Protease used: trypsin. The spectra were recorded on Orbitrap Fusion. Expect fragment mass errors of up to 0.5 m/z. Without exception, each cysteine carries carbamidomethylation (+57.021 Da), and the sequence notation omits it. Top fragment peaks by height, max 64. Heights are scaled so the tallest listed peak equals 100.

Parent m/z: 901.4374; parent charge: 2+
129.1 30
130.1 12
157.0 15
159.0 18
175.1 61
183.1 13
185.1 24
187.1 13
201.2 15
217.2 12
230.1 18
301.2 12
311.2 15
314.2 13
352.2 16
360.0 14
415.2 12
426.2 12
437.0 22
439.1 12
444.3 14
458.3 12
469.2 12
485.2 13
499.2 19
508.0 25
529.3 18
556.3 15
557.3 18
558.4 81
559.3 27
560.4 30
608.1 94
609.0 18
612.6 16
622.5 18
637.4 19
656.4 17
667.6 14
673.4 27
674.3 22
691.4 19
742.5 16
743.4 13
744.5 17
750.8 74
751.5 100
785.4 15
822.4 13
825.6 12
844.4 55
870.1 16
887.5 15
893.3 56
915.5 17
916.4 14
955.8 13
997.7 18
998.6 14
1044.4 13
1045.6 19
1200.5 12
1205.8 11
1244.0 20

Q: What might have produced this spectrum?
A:
#1 DADGNDTVVLEDGGIRR: 0.99

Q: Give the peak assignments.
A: 175.1 (y1); 444.3 (y3); 558.4 (y5); 673.4 (y6); 915.5 (y8); 458.3 (y8 2+); 508.0 (y9 2+); 608.1 (y11 2+); 750.8 (y14 2+); 844.4 (y16 2+); 187.1 (b2); 887.5 (b9); 314.2 (y2-NH3); 785.4 (y7-NH3); 997.7 (y9-NH3); 159.0 (a2); 560.4 (a6); 656.4 (y6-NH3 or y12-H2O 2+); 893.3 (prec-NH3 2+); 559.3 (y5 M+1); 998.6 (y9-NH3 M+1)

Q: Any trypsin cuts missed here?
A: The enzyme failed to cut after R16, giving a count of 1.